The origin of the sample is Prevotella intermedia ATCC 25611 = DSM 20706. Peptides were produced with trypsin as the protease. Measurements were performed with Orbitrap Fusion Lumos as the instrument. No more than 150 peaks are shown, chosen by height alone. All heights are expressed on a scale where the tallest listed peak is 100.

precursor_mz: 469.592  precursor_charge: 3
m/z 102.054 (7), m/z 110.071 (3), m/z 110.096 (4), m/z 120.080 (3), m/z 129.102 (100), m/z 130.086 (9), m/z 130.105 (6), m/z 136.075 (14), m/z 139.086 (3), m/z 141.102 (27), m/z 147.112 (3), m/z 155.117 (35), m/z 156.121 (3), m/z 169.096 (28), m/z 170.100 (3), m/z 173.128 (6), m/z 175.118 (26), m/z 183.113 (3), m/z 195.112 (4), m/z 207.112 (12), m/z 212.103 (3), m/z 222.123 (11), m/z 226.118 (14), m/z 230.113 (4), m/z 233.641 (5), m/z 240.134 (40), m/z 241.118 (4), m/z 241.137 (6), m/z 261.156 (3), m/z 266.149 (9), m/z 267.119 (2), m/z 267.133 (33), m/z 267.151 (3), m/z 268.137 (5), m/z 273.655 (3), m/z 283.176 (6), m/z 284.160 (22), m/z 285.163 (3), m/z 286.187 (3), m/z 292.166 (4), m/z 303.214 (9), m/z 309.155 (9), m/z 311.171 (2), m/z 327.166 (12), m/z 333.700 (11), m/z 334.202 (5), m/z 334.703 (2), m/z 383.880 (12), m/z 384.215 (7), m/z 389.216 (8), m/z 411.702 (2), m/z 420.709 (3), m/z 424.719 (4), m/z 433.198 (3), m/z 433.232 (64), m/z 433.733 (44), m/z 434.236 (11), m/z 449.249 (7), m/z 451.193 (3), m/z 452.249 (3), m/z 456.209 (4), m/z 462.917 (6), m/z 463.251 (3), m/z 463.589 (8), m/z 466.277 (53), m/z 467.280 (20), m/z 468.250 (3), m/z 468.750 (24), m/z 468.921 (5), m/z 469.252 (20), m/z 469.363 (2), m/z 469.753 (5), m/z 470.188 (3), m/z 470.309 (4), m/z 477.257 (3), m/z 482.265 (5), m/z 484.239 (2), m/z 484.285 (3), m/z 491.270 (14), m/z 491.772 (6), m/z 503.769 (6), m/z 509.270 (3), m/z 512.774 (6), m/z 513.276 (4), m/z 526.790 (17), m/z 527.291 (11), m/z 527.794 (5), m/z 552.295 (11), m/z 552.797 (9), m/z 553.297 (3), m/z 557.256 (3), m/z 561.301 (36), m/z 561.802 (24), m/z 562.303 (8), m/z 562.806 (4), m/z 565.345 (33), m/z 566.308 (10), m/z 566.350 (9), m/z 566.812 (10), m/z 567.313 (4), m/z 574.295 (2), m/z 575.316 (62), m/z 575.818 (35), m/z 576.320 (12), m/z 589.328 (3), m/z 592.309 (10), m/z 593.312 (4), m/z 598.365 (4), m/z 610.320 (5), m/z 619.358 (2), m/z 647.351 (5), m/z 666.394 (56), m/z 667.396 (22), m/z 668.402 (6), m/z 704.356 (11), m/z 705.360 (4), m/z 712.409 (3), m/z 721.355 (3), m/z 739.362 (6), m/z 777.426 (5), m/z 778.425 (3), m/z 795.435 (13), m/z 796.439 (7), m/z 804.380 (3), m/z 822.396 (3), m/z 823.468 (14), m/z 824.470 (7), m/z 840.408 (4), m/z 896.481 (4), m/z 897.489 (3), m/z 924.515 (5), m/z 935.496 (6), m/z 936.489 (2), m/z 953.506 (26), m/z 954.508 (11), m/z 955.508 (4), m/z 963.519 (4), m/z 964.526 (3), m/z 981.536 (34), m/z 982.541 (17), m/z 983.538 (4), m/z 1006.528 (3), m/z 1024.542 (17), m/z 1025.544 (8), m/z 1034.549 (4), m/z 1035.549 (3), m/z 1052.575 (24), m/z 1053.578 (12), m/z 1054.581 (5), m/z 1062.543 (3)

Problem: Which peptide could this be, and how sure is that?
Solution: E(me)K(me)PAGTETVYKR (confidence 0.90)

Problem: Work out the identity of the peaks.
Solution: 102.054 E immonium, 136.075 Y immonium, 175.118 y1, 183.113 b3-H2O++, 212.103 int AGT-H2O, 226.118 int PAG, 230.113 int AGT, 233.641 y3++, 283.176 y4++, 286.187 y2-NH3, 303.214 y2, 327.166 int PAGT, 333.700 y5++, 334.202 y5++ isotope, 334.703 y5++ 2nd isotope, 389.216 y6-H2O++, 449.249 y3-NH3, 456.209 int PAGTE, 463.589 parent-H2O+++, 466.277 y3, 467.280 y3 isotope, 477.257 y8++, 503.769 y9-H2O++, 512.774 y9++, 513.276 y9++ isotope, 552.295 y10-H2O++, 552.797 y10-H2O++ isotope, 553.297 y10-H2O++ 2nd isotope, 557.256 int PAGTET, 561.301 y10++, 561.802 y10++ isotope, 562.303 y10++ 2nd isotope, 562.806 y10++ 3rd isotope, 565.345 y4, 566.350 y4 isotope, 666.394 y5, 667.396 y5 isotope, 668.402 y5 2nd isotope, 777.426 y6-H2O, 778.425 y6-H2O isotope, 795.435 y6, 796.439 y6 isotope, 896.481 y7, 897.489 y7 isotope, 935.496 y8-H2O, 953.506 y8, 954.508 y8 isotope, 955.508 y8 2nd isotope, 1006.528 y9-H2O, 1024.542 y9, 1025.544 y9 isotope

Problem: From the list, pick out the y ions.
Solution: y1, y2, y3, y4, y5, y6, y7, y8, y9 and y10.

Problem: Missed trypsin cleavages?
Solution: n = 1; after K11.

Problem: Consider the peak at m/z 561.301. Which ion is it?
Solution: The signal at m/z 561.301 is annotated y10++: the last 10 residues (PAGTETVYKR), charge 2+.

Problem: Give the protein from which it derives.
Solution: Beta-galactosidase (CTM59_04480, A0A1P8JML9), residues 28 to 39 (not unique: other genes encoding it, 21).